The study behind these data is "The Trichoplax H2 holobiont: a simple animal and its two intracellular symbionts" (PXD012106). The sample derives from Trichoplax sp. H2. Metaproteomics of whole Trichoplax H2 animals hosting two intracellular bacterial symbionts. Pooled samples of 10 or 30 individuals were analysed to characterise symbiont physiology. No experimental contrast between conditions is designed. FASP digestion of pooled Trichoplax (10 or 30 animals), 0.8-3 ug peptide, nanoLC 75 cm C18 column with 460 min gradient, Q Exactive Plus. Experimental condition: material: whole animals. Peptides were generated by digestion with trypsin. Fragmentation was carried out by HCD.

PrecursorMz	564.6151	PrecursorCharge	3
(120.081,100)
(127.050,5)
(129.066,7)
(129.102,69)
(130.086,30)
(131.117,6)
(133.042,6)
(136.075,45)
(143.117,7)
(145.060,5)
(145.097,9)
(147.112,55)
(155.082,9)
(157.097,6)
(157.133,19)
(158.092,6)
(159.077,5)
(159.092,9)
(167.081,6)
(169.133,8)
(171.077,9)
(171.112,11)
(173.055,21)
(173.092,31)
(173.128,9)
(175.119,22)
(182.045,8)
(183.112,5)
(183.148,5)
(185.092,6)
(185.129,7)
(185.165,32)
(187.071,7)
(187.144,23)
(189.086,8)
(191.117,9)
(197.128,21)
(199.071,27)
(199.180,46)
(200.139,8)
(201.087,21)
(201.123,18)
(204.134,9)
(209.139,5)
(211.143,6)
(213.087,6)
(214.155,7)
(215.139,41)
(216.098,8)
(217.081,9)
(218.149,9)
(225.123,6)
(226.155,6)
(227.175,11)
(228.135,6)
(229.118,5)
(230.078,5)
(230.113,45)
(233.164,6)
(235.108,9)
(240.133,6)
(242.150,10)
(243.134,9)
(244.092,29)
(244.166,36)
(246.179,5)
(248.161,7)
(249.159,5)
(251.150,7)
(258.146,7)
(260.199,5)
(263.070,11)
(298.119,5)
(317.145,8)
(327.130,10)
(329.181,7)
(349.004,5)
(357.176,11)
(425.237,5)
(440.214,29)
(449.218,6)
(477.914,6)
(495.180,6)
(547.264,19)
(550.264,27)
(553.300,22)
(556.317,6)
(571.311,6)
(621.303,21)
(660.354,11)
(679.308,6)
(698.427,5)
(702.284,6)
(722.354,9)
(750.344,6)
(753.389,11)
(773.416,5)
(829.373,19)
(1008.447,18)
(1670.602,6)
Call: N(+0.98)GAITIIGGGDTATC(+57.02)AAK
Assignment confidence: high, 99%
Modifications: deamidation on N1 and carbamidomethylation on C15
Elemental formula: C69H118N20O27S
Bonds covered: 12 of 17
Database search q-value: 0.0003
Source protein: Phosphoglycerate kinase (TRIADDRAFT_63295, B3RX85)
Observed mass: 1690.823 Da
Assignments: y1-H2O = 129.102, y1-NH3 = 130.086, Imm-C(cam) = 133.042, a2 = 145.060, y3++ = 145.097, y1 = 147.112, b2 = 173.055, y2-H2O = 200.139, y2-NH3 = 201.123, a3 = 216.098, y2 = 218.149, internal-IGG = 228.135, internal-GGD = 230.078, internal-GAI = 242.150, b3 = 244.092, a4 = 329.181, b4 = 357.176, b5-H2O = 440.214, y4 = 449.218, y5 = 550.264, b6-H2O = 553.300, b6 = 571.311, y6 = 621.303, y7 = 722.354, y11 = 1008.447